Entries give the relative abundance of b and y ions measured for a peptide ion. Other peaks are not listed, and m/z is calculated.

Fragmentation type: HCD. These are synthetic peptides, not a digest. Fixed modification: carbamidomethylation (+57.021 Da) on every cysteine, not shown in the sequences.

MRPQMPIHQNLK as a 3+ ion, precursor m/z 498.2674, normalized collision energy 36
147.113/0.34 y1
257.134/0.09 b4^2
260.197/0.07 y2
288.149/0.23 b2
320.182/0.13 y5^2
322.654/0.07 b5^2
371.180/0.09 b6^2
374.240/0.16 y3
376.724/0.01 y6^2
385.202/0.04 b3
425.251/0.04 y7^2
427.722/0.01 b7^2
496.252/0.33 b8^2
502.298/0.19 y4
513.260/1.00 b4
560.281/0.21 b9^2
617.303/0.56 b10^2
639.357/0.49 y5
644.301/0.80 b5
673.845/0.02 b11^2
741.353/0.03 b6
752.441/0.10 y6
849.494/0.23 y7
854.438/0.42 b7
980.535/0.01 y8
991.496/0.13 b8

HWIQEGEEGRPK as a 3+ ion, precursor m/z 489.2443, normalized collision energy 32
147.113/0.23 y1
244.166/0.30 y2
283.148/0.31 b4^2
293.669/0.09 y5^2
324.146/0.73 b2
347.669/0.15 b5^2
386.701/0.29 y7^2
437.230/0.75 b3
457.288/0.72 y4
515.252/0.11 y9^2
565.288/0.80 b4
586.331/1.00 y5
664.833/0.15 y11^2
694.331/0.21 b5
715.373/0.30 y6
751.352/0.32 b6
772.395/0.66 y7
880.395/0.10 b7
901.437/0.28 y8
1029.496/0.07 y9

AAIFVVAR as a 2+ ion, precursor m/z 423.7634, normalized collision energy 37
143.081/0.15 b2
175.119/0.34 y1
246.156/0.08 y2
256.166/0.08 b3
296.184/0.01 y5^2
345.224/0.26 y3
403.234/0.01 b4
444.293/0.58 y4
591.361/1.00 y5
704.445/0.18 y6
775.482/0.03 y7

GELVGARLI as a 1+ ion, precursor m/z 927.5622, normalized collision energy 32
187.071/0.17 b2
245.186/0.10 y2
300.155/0.81 b3
399.224/0.19 b4
456.245/0.08 b5
472.324/0.12 y4
527.282/0.15 b6
529.346/0.14 y5
628.414/0.17 y6
683.383/0.79 b7
741.498/1.00 y7
796.468/0.17 b8

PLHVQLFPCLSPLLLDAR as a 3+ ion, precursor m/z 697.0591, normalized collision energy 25
175.119/0.03 y1
211.144/0.07 b2
246.156/0.17 y2
288.169/0.02 b5^2
344.711/0.05 b6^2
348.203/0.02 b3
361.183/0.05 y3
399.248/0.65 y7^2
418.245/0.10 b7^2
442.764/0.20 y8^2
447.271/0.04 b4
466.771/0.05 b8^2
474.267/0.15 y4
546.787/0.29 b9^2
575.330/0.04 b5
587.351/0.17 y5
603.329/0.15 b10^2
627.847/0.70 y11^2
646.845/0.39 b11^2
688.414/0.23 b6
695.371/0.05 b12^2
700.435/0.10 y6
701.382/0.06 y12^2
751.913/0.06 b13^2
797.488/1.00 y7
808.455/0.06 b14^2
835.482/0.62 b7
864.997/0.02 b15^2
884.520/0.45 y8
997.604/0.12 y9
1092.566/0.14 b9
1157.635/0.04 y10
1205.650/0.10 b10
1254.688/0.12 y11
1292.682/0.15 b11

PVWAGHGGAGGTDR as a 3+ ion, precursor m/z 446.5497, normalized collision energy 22
175.119/0.03 y1
197.128/0.15 b2
288.640/0.01 y6^2
324.666/0.05 b6^2
345.662/0.01 y8^2
353.177/0.03 b7^2
381.688/0.01 b8^2
383.208/0.01 b3
414.191/0.04 y9^2
417.206/0.03 b9^2
442.702/0.09 y10^2
445.717/0.01 b10^2
448.215/0.01 y4
454.245/0.01 b4
478.221/0.11 y11^2
505.237/0.04 y5
511.266/0.01 b5
571.260/1.00 y12^2
576.274/0.02 y6
582.265/0.01 b13^2
620.794/0.22 y13^2
633.295/0.03 y7
648.325/0.01 b6
690.317/0.08 y8
827.375/0.01 y9
884.397/0.01 y10
955.434/0.01 y11

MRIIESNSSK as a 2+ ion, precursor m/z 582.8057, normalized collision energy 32
147.113/0.92 y1
234.145/1.00 y2
288.149/0.26 b2
321.177/0.42 y3
322.183/0.09 b5^2
365.699/0.03 b6^2
382.693/0.01 y7^2
401.233/0.10 b3
422.721/0.05 b7^2
435.220/0.12 y4
466.237/0.14 b8^2
514.317/0.38 b4
517.285/0.04 y9^2
522.252/0.41 y5
643.360/0.72 b5
651.294/0.23 y6
730.392/0.30 b6
764.378/0.17 y7
844.435/0.75 b7
877.463/0.30 y8
931.467/0.56 b8
1018.499/0.58 b9

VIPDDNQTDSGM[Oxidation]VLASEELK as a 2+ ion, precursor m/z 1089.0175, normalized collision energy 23
147.113/0.01 y1
213.160/0.01 b2
260.197/0.01 y2
518.282/0.01 y4
605.314/0.03 y5
676.351/0.03 y6
782.368/0.01 b7
789.435/0.02 y7
883.416/0.01 b8
888.504/0.01 y8
982.941/1.00 y18^2
998.443/0.01 b9
1039.483/0.01 y19^2
1085.475/0.01 b10
1092.561/0.01 y10
1179.593/0.01 y11
1289.531/0.01 b12
1294.620/0.01 y12
1388.600/0.01 b13
1395.667/0.02 y13
1501.684/0.01 b14
1572.721/0.01 b15
1637.769/0.01 y15

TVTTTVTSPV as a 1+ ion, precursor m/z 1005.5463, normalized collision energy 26
215.139/0.50 y2
302.171/0.48 y3
403.219/0.58 y4
502.287/0.40 y5
504.266/0.66 b5
603.335/1.00 y6
704.383/0.73 y7
791.415/0.61 b8

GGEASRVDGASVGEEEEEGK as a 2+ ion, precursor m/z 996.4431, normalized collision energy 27
147.113/0.05 y1
204.134/0.44 y2
333.177/0.27 y3
462.219/0.19 y4
558.263/0.07 b6
591.262/0.16 y5
657.331/0.08 b7
720.305/0.25 y6
772.358/0.95 b8
829.380/0.06 b9
849.347/0.07 y7
874.900/0.08 y17^2
894.880/0.06 b18^2
900.417/0.17 b10
906.369/0.32 y8
987.449/1.00 b11
1005.437/0.07 y9
1086.517/0.38 b12
1092.469/0.11 y10
1143.539/0.05 b13
1220.528/0.61 y12
1272.582/0.23 b14
1335.555/0.10 y13
1401.624/0.11 b15
1530.667/0.10 b16
1659.709/0.15 b17
1788.752/0.21 b18

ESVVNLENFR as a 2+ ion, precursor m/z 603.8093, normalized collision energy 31
175.119/0.04 y1
217.082/0.11 b2
316.150/0.12 b3
322.187/0.04 y2
339.682/0.01 y5^2
396.704/0.01 y6^2
415.219/0.02 b4
436.230/0.13 y3
446.238/0.01 y7^2
529.262/0.01 b5
565.273/0.35 y4
642.346/0.01 b6
678.357/0.33 y5
792.400/1.00 y6
891.468/0.62 y7
990.537/0.11 y8
1077.569/0.02 y9

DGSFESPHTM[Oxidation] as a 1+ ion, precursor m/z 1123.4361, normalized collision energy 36
260.088/0.12 b3
267.101/0.25 y2
404.160/0.43 y3
407.156/0.04 b4
501.213/1.00 y4
536.199/0.08 b5
588.245/0.22 y5
623.231/0.09 b6
717.287/0.04 y6
720.284/0.04 b7
857.342/0.40 b8
864.356/0.02 y7
958.390/0.23 b9
1008.409/0.07 y9

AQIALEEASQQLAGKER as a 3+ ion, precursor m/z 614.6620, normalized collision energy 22
175.119/0.01 y1
200.103/0.49 b2
304.162/0.01 y2
313.187/0.16 b3
384.224/0.08 b4
401.233/0.01 y7^2
465.262/0.01 y8^2
489.278/0.01 y4
497.308/0.03 b5
508.778/0.02 y9^2
544.296/0.03 y10^2
560.315/0.01 y5
608.818/0.08 y11^2
626.351/0.01 b6
673.339/0.22 y12^2
729.881/0.31 y13^2
755.393/0.01 b7
765.400/0.78 y14^2
801.458/0.01 y7
821.942/1.00 y15^2
826.430/0.01 b8
885.971/0.01 y16^2
913.463/0.01 b9
1016.548/0.01 y9
1087.585/0.01 y10

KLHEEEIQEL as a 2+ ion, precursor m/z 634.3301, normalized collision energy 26
132.102/0.14 y1
242.186/0.03 b2
261.145/0.15 y2
379.245/0.11 b3
383.690/0.05 b6^2
389.203/0.11 y3
440.232/0.16 b7^2
502.287/0.02 y4
504.261/0.68 b8^2
508.288/0.07 b4
568.783/1.00 b9^2
631.330/0.01 y5
637.330/0.08 b5
760.372/0.01 y6
766.373/0.22 b6
879.457/0.46 b7
889.415/0.01 y7
1007.516/0.53 b8
1026.474/0.03 y8
1136.558/0.10 b9
1139.558/0.01 y9